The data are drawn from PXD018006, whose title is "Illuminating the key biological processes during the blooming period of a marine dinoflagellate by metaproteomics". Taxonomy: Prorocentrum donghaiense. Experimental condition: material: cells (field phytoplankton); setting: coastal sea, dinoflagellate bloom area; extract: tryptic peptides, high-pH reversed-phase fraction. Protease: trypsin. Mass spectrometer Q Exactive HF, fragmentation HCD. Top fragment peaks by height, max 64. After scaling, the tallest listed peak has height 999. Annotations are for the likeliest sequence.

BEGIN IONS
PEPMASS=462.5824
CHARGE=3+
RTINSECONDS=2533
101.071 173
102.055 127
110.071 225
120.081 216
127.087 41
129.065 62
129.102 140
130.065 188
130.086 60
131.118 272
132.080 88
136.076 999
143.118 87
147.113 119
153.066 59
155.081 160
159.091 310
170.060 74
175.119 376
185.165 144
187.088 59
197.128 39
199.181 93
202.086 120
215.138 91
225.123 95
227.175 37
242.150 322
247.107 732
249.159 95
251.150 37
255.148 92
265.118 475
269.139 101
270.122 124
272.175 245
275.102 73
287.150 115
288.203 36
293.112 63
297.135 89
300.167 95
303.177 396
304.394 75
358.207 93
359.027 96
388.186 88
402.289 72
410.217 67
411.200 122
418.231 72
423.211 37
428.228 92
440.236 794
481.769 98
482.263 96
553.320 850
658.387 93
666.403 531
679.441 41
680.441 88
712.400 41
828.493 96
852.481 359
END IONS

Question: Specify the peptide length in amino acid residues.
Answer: Length: 10 residues.

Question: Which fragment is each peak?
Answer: imm(Q) at 101.071 | a1 at 102.055 | imm(H) at 110.071 | imm(Y) at 136.076 | imm(W) at 159.091 | y1 at 175.119 | int. LL-CO at 199.181 | int. LL at 227.175 | int. LQ at 242.150 | int. LH at 251.150 | a2 at 265.118 | int. WL-CO at 272.175 | b2-H2O at 275.102 | b2 at 293.112 | int. WL at 300.167 | y2 at 303.177 | b3-H2O at 388.186 | y6-NH3²⁺ at 418.231 | y3-NH3 at 423.211 | int. LQW at 428.228 | y3 at 440.236 | y7-NH3²⁺ at 482.263 | y4 at 553.320 | y5 at 666.403 | y6 at 852.481

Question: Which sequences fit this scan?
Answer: EYLQWLLHQR, 0.99

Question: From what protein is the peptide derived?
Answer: K Homology domain-containing protein (PCOR1329_LOCUS74211, A0ABN9X7S1, Prorocentrum cordatum), residues 256 to 265.

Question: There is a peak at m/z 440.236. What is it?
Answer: m/z 440.236 = y3; the last 3 residues (HQR), charge 1+.

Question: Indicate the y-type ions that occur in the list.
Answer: y1, y2, y3, y4, y5 and y6.